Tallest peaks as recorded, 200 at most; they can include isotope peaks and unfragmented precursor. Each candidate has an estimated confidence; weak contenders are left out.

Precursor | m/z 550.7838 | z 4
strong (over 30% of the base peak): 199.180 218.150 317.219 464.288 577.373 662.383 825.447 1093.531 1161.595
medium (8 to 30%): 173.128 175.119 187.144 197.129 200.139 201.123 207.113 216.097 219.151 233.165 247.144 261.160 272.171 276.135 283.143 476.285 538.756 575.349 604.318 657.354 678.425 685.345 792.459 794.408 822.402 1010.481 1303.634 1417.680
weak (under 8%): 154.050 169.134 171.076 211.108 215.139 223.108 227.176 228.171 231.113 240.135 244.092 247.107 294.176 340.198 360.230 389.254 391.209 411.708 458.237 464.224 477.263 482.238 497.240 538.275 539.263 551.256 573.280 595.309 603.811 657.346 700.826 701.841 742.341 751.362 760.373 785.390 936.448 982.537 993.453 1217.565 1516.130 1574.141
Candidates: no peptide assigned
Observed mass: 2199.106 Da

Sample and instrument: organism=Verticillium dahliae JR2. Enzyme used for proteolysis: trypsin. The data come from Q Exactive HF. Fragments with a clear isotope pattern were recalculated as singly charged ions.